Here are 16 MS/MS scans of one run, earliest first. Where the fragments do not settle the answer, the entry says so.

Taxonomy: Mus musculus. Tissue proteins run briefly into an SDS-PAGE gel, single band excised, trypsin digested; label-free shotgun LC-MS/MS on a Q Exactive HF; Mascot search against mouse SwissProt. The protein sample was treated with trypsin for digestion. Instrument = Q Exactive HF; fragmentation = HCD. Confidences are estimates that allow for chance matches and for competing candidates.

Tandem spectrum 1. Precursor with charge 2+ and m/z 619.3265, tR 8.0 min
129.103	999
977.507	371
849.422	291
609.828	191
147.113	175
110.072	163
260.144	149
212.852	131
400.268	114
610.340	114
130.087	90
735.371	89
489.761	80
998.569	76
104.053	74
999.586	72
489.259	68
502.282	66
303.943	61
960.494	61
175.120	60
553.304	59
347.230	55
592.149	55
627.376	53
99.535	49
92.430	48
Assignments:
147.113 y1
347.230 y3
735.371 y6
849.422 y7
977.507 y8
489.259 y8^2+
553.304 y9^2+
260.144 b2
502.282 b4
129.103 y1-18
130.087 y1-17
960.494 y8-17
609.828 p-18^2+
104.053 immonium M
489.761 y8^2+ isotope
What it could be:
1. MKKNMEQTVK selected as M+1	high
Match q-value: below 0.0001 | Measured neutral mass: 1236.638 Da (M+1 peak)

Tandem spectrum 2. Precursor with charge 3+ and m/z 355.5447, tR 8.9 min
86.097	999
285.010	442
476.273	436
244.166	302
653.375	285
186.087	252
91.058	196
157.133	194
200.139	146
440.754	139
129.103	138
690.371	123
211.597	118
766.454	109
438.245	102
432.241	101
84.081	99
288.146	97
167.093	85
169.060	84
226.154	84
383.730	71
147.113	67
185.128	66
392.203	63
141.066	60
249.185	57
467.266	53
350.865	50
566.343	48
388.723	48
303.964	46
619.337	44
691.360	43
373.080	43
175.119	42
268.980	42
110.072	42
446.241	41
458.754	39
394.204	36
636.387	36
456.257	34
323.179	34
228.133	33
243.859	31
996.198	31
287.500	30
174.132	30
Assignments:
147.113 y1
244.166 y2
438.245 y3
566.343 y4
653.375 y5
766.454 y6
383.730 y6^2+
440.754 y7^2+
476.273 y8^2+
185.128 b2
129.103 y1-18
226.154 y2-18
432.241 y7-17^2+
467.266 y8-18^2+
157.133 a2
186.087 internal AN
200.139 internal NL-28
228.133 internal NL
84.081 immonium K-17
86.097 immonium L/I
110.072 immonium H
What it could be:
1. LANLSKH[+57.0215]PK	medium
Measured neutral mass: 1063.612 Da

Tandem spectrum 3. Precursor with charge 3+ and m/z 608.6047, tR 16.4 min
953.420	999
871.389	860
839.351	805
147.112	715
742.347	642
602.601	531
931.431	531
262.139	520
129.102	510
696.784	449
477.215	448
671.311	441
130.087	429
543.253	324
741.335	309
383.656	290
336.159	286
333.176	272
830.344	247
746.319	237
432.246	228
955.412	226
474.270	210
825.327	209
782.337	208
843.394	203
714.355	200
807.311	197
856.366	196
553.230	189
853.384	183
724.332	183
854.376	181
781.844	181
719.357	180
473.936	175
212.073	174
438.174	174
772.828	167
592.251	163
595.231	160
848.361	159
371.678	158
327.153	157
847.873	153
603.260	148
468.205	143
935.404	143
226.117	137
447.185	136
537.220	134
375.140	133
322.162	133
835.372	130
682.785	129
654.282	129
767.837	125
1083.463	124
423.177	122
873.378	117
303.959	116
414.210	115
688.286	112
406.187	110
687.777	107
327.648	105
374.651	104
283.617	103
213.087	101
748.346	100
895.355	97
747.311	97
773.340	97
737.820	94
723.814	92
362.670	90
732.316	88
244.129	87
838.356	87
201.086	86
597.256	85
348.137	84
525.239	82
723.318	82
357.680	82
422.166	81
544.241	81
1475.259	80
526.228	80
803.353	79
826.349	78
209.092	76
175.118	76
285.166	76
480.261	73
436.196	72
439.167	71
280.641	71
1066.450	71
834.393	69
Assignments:
147.112 y1
262.139 y2
333.176 y3
432.246 y4
741.335 y7
856.366 y8
953.420 y9
477.215 y9^2+
285.166 b2
414.210 b3
543.253 b4
671.311 b5
336.159 b5^2+
742.347 b6
371.678 b6^2+
871.389 b7
436.196 b7^2+
1083.463 b9
696.784 b12^2+
746.319 b13^2+
781.844 b14^2+
839.351 b15^2+
129.102 y1-18
130.087 y1-17
244.129 y2-18
838.356 y8-18
935.404 y9-18
468.205 y9-18^2+
525.239 b4-18
526.228 b4-17
654.282 b5-17
327.153 b5-18^2+
327.648 b5-17^2+
724.332 b6-18
362.670 b6-18^2+
853.384 b7-18
1066.450 b9-17
687.777 b12-18^2+
772.828 b14-18^2+
830.344 b15-18^2+
714.355 a6
843.394 a7
602.601 p-18^3+
201.086 internal AE
213.087 internal PD
What it could be:
1. QREEQAEPDGTEVADK and a sodium ion in place of a proton (+21.982 Da), position not fixed by the fragments	fairly high
Measured neutral mass: 1822.792 Da

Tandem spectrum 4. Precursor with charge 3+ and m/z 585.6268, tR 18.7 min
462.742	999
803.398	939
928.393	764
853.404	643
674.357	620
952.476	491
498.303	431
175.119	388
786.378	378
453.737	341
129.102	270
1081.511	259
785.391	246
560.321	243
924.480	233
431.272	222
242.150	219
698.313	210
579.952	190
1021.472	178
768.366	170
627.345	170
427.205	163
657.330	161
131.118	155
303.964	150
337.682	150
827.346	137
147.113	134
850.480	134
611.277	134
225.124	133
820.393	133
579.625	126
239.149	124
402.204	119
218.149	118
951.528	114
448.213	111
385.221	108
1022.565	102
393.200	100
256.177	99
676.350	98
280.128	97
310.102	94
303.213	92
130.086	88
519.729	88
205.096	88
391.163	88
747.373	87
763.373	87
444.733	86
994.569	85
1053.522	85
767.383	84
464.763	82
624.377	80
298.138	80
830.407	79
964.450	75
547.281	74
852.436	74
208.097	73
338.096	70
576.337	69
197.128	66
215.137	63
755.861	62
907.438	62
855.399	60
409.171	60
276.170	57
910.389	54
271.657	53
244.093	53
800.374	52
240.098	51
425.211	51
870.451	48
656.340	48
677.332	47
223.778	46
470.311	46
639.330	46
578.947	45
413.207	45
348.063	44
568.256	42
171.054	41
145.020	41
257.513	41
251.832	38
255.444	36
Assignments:
175.119 y1
303.213 y2
431.272 y3
674.357 y5
337.682 y5^2+
803.398 y6
402.204 y6^2+
256.177 b2
385.221 b3
498.303 b4
627.345 b5
853.404 b7
427.205 b7^2+
952.476 b8
1081.511 b9
271.657 y4-18^2+
656.340 y5-18
657.330 y5-17
785.391 y6-18
786.378 y6-17
393.200 y6-18^2+
239.149 b2-17
470.311 a4
924.480 a8
1053.522 a9
579.625 p-18^3+
579.952 p-17^3+
244.093 internal EN
What it could be:
1. VRELEN[-17.0265]EVENEQKR	medium
Measured neutral mass: 1753.859 Da

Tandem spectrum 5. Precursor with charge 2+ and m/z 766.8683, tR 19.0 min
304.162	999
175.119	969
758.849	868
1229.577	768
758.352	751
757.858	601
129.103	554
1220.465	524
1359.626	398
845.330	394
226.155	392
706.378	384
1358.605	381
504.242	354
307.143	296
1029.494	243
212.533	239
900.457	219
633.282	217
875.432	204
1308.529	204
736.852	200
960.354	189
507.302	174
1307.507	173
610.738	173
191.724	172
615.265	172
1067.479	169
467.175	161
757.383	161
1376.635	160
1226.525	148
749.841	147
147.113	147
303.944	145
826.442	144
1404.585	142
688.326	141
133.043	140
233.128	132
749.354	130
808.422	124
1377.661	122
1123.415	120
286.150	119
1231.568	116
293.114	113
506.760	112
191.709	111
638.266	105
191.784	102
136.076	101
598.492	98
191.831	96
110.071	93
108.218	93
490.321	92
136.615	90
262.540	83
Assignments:
175.119 y1
304.162 y2
504.242 y4
633.282 y5
507.302 b4
900.457 b7
1029.494 b8
1229.577 b10
1358.605 b11
286.150 y2-18
615.265 y5-18
757.858 p-18^2+
758.352 p-17^2+
110.071 immonium H
758.849 p-17^2+ isotope
What it could be:
1. KIQHELEEAEER, carrying a sodium ion in place of a proton (+21.982 Da) at an undetermined site	very low
2. KLQHELEEAEER with a sodium ion in place of a proton (+21.982 Da) (unlocalised)	very low
Mass alone cannot separate the I and L versions.
Measured neutral mass: 1531.722 Da

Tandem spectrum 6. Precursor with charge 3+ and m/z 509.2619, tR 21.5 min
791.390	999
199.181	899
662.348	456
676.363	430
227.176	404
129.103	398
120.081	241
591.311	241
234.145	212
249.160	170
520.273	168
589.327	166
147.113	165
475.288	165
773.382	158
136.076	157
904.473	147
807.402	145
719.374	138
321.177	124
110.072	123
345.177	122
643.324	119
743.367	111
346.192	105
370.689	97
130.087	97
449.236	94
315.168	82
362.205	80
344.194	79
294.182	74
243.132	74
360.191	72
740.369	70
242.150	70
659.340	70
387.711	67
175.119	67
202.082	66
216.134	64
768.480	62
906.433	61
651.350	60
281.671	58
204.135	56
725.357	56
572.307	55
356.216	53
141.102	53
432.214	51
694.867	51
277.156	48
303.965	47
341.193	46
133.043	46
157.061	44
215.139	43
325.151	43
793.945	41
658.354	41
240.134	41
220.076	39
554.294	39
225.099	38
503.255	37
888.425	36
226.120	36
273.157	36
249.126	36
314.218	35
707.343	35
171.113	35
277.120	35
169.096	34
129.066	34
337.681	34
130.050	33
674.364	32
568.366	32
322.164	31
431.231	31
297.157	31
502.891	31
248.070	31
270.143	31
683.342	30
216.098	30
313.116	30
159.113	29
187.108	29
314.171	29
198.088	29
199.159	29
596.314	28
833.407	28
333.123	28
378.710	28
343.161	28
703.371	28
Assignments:
147.113 y1
234.145 y2
362.205 y3
475.288 y4
589.327 y5
676.363 y6
807.402 y7
314.218 b2
719.374 b5
360.191 b5^2+
129.103 y1-18
130.087 y1-17
216.134 y2-18
344.194 y3-18
345.177 y3-17
572.307 y5-17
658.354 y6-18
659.340 y6-17
503.255 p-18^3+
297.157 internal SNL-18
315.168 internal SNL
333.123 internal MSN
120.081 immonium F
What it could be:
1. KK[+57.0215]EFEMSNLQSK	low
2. K[+57.0215]KEFEMSNLQSK	very low
The peaks do not settle the modification site.
Measured neutral mass: 1524.764 Da

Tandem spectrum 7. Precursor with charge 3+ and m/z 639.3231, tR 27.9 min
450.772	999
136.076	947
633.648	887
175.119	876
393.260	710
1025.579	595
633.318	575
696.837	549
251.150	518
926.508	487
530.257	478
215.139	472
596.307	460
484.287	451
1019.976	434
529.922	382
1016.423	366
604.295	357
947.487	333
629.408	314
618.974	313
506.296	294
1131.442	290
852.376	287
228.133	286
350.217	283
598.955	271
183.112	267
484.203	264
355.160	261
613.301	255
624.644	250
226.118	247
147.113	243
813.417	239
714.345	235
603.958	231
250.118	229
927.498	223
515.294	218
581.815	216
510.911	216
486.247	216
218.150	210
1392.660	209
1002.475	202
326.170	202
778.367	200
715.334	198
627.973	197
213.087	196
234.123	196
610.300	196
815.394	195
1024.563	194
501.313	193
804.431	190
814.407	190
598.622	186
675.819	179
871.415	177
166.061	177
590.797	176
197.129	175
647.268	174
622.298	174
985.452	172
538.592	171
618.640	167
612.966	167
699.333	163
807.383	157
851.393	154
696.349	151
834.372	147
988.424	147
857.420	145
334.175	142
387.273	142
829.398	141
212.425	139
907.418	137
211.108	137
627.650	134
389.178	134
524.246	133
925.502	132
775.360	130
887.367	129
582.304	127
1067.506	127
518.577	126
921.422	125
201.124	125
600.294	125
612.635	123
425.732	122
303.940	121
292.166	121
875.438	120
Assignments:
175.119 y1
387.273 y3
501.313 y4
629.408 y5
393.260 y6^2+
450.772 y7^2+
515.294 y8^2+
590.797 y9^2+
596.307 y14^3+
887.367 b7
1016.423 b8
1131.442 b9
871.415 b14^2+
484.287 y4-17
506.296 y8-18^2+
1392.660 y11-17
696.349 y11-18^2+
696.837 y11-17^2+
778.367 y12-17^2+
326.170 b3-18
215.139 a2
988.424 a8
633.318 p-18^3+
633.648 p-17^3+
136.076 immonium Y
What it could be:
1. ELTYQTEEDRKNVLR with a sodium ion in place of a proton (+21.982 Da) (unlocalised)	fairly high
Measured neutral mass: 1914.947 Da

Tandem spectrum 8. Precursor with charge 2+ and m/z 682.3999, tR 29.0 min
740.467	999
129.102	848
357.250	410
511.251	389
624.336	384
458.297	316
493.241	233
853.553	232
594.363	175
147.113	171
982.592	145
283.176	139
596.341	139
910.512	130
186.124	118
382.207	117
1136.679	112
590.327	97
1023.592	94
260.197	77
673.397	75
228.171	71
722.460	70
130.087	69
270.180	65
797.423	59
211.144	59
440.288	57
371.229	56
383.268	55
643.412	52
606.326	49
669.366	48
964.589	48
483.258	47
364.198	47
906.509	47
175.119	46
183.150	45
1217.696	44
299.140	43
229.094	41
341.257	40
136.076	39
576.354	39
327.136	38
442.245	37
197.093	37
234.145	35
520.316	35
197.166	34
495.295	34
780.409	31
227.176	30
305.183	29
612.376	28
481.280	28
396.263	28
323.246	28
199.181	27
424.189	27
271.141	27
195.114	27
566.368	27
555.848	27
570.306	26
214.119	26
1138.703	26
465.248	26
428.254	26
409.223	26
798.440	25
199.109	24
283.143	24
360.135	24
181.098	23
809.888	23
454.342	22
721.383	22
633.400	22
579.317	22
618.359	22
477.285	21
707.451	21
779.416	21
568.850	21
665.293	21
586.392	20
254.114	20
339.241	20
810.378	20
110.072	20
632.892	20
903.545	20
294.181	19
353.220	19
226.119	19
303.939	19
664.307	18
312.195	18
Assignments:
147.113 y1
260.197 y2
458.297 y4
586.392 y5
643.412 y6
740.467 y7
853.553 y8
982.592 y9
555.848 y10^2+
197.093 b2
254.114 b3
382.207 b4
511.251 b5
624.336 b6
721.383 b7
906.509 b9
1217.696 b12
129.102 y1-18
130.087 y1-17
440.288 y4-18
722.460 y7-18
964.589 y9-18
364.198 b4-18
493.241 b5-18
606.326 b6-18
226.119 a3
483.258 a5
596.341 a6
673.397 p-18^2+
181.098 internal PT-18
183.150 internal LP-28
186.124 internal GK
199.109 internal PT
211.144 internal LP
283.143 internal N[-17.0265]GK
283.176 internal PGK
294.181 internal PTI-18
312.195 internal PTI
353.220 internal KEL-18
371.229 internal KEL
396.263 internal LPGK
428.254 internal GKEL
481.280 internal PGKPT
594.363 internal PGKPTI
What it could be:
1. VN[-17.0265]GKELPGKPTIK	medium
Measured neutral mass: 1362.785 Da

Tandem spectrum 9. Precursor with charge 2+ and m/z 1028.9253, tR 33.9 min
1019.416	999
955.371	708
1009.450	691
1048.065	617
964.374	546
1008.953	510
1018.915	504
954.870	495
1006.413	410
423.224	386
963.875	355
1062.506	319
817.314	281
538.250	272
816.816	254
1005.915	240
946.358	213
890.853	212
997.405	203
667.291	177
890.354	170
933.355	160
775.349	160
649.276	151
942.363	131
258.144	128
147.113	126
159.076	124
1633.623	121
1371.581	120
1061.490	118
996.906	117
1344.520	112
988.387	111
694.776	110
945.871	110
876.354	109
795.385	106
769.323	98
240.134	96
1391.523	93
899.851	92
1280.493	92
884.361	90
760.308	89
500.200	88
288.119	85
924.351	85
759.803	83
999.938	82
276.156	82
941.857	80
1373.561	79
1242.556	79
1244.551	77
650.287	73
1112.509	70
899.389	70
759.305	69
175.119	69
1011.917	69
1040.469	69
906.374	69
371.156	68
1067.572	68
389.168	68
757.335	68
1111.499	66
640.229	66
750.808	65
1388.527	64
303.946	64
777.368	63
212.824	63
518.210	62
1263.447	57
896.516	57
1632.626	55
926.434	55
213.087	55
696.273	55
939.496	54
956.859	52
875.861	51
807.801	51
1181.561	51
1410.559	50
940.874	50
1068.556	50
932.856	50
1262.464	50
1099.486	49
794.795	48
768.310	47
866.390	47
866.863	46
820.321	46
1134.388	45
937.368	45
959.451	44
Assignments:
147.113 y1
276.156 y2
423.224 y3
538.250 y4
667.291 y5
795.385 y6
926.434 y7
1040.469 y8
1111.499 y9
159.076 b2
288.119 b3
389.168 b4
518.210 b5
1262.464 b11
760.308 b13^2+
258.144 y2-18
649.276 y5-18
777.368 y6-18
876.354 y14-18^2+
940.874 y15-18^2+
371.156 b4-18
500.200 b5-18
1112.509 y9 isotope
What it could be:
1. SAETEKEM[+15.9949]ANMKEDFEK, carrying an aluminium ion in place of three protons (+23.958 Da) at an undetermined site	fairly high
Species: Mus musculus | Measured neutral mass: 2055.836 Da

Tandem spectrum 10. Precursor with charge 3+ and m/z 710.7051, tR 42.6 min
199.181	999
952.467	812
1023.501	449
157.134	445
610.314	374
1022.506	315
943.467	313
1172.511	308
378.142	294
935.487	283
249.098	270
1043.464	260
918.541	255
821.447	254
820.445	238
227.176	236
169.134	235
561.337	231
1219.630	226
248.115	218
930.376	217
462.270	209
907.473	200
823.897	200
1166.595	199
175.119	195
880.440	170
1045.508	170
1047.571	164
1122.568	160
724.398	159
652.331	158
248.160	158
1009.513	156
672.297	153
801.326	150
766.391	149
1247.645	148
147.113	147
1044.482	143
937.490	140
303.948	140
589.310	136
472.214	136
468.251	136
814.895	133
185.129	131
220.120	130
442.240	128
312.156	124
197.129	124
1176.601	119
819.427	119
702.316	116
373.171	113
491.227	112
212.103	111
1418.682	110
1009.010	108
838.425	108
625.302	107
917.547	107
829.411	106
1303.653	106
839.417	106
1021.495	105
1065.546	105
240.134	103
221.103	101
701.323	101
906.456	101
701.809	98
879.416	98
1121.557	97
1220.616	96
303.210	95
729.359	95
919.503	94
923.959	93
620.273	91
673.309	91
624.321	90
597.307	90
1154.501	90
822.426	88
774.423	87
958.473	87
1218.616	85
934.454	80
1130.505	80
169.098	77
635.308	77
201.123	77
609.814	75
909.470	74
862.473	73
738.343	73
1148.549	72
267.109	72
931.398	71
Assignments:
147.113 y1
248.160 y2
442.240 y4
589.310 y5
774.423 y6
937.490 y7
1166.595 y9
1303.653 y10
652.331 y10^2+
1418.682 y11
766.391 y12^2+
823.897 y13^2+
880.440 y14^2+
923.959 y15^2+
952.467 y16^2+
1009.010 y17^2+
227.176 b2
597.307 b11^2+
814.895 y13-18^2+
943.467 y16-18^2+
199.181 a2
1065.546 p^2+
373.171 internal GSID
1009.513 y17^2+ isotope
What it could be:
1. LLGSIDIDHTQYK[+57.0215]FGHTK	fairly high
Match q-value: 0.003 | Measured neutral mass: 2129.093 Da

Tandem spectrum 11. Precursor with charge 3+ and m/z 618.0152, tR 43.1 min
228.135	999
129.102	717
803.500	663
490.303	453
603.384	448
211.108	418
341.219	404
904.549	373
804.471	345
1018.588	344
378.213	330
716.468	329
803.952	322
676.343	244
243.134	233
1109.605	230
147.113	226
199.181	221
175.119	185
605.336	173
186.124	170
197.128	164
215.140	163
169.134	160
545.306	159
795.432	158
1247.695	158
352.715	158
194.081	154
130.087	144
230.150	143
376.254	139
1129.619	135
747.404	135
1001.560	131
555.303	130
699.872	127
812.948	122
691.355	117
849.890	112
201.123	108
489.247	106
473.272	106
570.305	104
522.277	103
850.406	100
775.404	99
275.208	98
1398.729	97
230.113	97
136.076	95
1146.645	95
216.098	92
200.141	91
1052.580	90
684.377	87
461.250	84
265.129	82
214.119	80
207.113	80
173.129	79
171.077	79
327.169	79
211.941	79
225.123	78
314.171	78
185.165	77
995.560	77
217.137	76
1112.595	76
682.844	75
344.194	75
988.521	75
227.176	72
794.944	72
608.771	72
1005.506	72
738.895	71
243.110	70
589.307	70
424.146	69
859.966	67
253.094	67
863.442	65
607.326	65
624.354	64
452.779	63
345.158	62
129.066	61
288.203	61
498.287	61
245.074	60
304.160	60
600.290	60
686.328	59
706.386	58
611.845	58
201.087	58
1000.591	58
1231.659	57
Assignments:
147.113 y1
275.208 y2
376.254 y3
490.303 y4
603.384 y5
716.468 y6
803.500 y7
904.549 y8
452.779 y8^2+
1018.588 y9
1146.645 y10
1398.729 y12
699.872 y12^2+
812.948 y14^2+
228.135 b2
341.219 b3
706.386 b6
738.895 b13^2+
129.102 y1-18
130.087 y1-17
473.272 y4-17
1001.560 y9-17
1129.619 y10-17
691.355 y12-17^2+
747.404 y13-18^2+
803.952 y14-18^2+
211.108 b2-17
200.141 a2
173.129 internal SL-28
199.181 internal LL-28
201.123 internal SL
216.098 internal NT
227.176 internal LL
230.150 internal TK
243.110 internal QN
253.094 internal HS[+27.9949]
344.194 internal NTK
What it could be:
1. VQLLHS[+27.9949]QNTSLINTKK	fairly high
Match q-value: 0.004 | Species: Mus musculus | Measured neutral mass: 1851.024 Da

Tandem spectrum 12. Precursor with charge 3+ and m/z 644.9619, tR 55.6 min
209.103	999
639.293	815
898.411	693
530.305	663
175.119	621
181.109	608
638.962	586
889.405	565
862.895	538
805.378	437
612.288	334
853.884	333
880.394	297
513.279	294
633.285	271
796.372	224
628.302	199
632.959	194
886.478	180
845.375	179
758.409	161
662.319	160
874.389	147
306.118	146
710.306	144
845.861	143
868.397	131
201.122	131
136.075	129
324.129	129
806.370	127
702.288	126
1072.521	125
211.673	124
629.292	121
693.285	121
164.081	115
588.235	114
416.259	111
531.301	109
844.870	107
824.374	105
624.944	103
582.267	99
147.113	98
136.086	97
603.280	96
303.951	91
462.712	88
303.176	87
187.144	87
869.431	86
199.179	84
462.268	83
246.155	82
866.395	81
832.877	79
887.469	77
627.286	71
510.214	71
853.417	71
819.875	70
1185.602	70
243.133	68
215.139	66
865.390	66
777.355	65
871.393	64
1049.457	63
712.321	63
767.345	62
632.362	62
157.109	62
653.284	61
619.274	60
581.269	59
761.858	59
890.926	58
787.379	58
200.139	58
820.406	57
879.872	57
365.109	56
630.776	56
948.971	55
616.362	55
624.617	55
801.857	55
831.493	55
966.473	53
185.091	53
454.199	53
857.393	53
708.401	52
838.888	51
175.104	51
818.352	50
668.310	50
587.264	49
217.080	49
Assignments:
175.119 y1
303.176 y2
416.259 y3
530.305 y4
758.409 y6
886.478 y7
1072.521 y9
1185.602 y10
712.321 y12^2+
761.858 y13^2+
805.378 y14^2+
862.895 y15^2+
898.411 y16^2+
209.103 b2
324.129 b3
581.269 b6
588.235 b11^2+
702.288 b13^2+
879.872 b16^2+
157.109 y1-18
513.279 y4-17
628.302 y5-17
869.431 y7-17
668.310 y11-17^2+
796.372 y14-18^2+
853.884 y15-18^2+
889.405 y16-18^2+
306.118 b3-18
693.285 b13-18^2+
181.109 a2
638.962 p-18^3+
639.293 p-17^3+
What it could be:
1. HADSVAELGEQIDNLQR plus a calcium ion in place of two protons (+37.947 Da), site not determined	fairly high
Measured neutral mass: 1931.864 Da

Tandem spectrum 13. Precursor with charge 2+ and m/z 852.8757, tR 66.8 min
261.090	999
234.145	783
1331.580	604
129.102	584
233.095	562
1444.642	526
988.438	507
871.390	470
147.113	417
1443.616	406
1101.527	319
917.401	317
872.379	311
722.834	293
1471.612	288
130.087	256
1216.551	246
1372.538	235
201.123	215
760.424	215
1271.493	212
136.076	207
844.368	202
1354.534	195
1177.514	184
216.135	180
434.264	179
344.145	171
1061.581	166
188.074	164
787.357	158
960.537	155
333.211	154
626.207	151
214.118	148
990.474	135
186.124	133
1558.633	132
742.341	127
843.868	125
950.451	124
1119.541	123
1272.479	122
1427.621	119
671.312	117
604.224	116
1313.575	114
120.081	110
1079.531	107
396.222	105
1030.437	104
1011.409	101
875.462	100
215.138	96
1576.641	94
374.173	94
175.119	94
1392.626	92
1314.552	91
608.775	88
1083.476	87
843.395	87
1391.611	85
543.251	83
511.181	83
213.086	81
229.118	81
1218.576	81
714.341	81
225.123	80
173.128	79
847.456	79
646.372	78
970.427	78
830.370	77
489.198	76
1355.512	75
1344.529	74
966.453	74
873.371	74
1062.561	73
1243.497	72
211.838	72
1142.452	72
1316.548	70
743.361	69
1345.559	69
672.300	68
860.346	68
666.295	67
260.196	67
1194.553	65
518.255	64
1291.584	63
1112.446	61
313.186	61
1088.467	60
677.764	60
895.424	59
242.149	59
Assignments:
147.113 y1
234.145 y2
333.211 y3
434.264 y4
895.424 y8
966.453 y9
1079.531 y10
1216.551 y11
608.775 y11^2+
1331.580 y12
666.295 y12^2+
1444.642 y13
722.834 y13^2+
787.357 y14^2+
261.090 b2
374.173 b3
489.198 b4
626.207 b5
1011.409 b9
1142.452 b10
1271.493 b11
1372.538 b12
1471.612 b13
1558.633 b14
129.102 y1-18
130.087 y1-17
216.135 y2-18
1313.575 y12-18
1314.552 y12-17
1427.621 y13-17
1354.534 b12-18
1355.512 b12-17
233.095 a2
1243.497 a11
1443.616 a13
843.868 p-18^2+
844.368 p-17^2+
173.128 internal TV-28
201.123 internal TV
229.118 internal ID
What it could be:
1. MEIDDLASNMETVSK plus a sodium ion in place of a proton (+21.982 Da), site not determined	fairly high
Species: Mus musculus | Measured neutral mass: 1703.737 Da

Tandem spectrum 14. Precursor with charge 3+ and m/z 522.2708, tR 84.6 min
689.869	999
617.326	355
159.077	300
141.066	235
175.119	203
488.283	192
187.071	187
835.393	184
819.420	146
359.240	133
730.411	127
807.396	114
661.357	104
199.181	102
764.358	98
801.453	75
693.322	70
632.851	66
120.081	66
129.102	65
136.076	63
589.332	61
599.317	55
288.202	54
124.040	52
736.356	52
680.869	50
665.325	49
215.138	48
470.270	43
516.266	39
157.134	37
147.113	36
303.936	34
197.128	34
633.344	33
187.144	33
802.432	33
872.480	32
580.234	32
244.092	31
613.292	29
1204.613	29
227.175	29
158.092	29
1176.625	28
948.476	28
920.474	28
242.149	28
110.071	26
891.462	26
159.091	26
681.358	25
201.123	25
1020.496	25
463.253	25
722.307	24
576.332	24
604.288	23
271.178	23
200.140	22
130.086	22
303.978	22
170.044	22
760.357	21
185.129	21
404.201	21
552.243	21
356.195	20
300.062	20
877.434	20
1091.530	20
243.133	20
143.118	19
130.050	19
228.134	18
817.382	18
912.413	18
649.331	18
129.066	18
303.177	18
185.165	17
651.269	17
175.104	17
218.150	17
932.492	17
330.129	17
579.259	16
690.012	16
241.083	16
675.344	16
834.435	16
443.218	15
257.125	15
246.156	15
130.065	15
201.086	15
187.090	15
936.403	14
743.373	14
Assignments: none made
What it could be: unknown
Measured neutral mass: 1563.791 Da

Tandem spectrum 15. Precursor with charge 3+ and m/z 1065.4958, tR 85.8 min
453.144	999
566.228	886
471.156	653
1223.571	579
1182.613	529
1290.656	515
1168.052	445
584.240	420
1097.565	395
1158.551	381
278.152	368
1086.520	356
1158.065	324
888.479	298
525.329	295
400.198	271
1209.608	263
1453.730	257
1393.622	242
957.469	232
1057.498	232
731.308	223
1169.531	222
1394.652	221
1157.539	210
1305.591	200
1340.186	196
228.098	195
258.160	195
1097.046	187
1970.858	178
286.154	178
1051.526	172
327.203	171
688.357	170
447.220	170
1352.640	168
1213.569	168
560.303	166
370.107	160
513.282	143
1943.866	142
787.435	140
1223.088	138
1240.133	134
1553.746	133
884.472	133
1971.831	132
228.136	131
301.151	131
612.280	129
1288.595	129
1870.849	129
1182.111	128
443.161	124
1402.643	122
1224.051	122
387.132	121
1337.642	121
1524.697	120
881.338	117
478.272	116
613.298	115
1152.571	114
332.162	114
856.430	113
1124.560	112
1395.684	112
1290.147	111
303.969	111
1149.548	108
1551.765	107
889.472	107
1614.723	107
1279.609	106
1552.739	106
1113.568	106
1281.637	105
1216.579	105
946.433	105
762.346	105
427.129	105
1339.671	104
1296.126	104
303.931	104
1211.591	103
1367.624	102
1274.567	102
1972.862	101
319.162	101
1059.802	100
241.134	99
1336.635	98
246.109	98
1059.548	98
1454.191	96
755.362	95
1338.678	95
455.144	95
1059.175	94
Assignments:
319.162 y3
447.220 y4
560.303 y5
688.357 y6
787.435 y7
888.479 y8
1051.526 y9
1152.571 y10
1209.608 y11
1338.678 y12
1223.088 y21^2+
1288.595 y22^2+
246.109 b3
1524.697 b27^2+
301.151 y3-18
1279.609 y22-18^2+
228.098 b3-18
1059.802 p-17^3+
1339.671 y12 isotope
What it could be:
1. STGMIEMVMDRFTIEN[+0.9840]EGTYTVQIQDGK	medium
Measured neutral mass: 3193.466 Da

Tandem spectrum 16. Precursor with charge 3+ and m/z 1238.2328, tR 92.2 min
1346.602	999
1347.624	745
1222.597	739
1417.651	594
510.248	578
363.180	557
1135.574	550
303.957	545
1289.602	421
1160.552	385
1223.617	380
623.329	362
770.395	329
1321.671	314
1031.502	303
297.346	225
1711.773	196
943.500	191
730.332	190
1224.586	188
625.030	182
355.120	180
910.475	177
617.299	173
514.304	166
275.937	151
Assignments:
363.180 y3
510.248 y4
623.329 y5
770.395 y6
1031.502 y8
1160.552 y9
1289.602 y10
1346.602 y11
1417.651 y12
943.500 b9-18
1347.624 b13-18
What it could be:
1. FMLNGALTIGTMDGANVEMAEEAGEENFFIFGMR	fairly high
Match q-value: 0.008 | Measured neutral mass: 3711.677 Da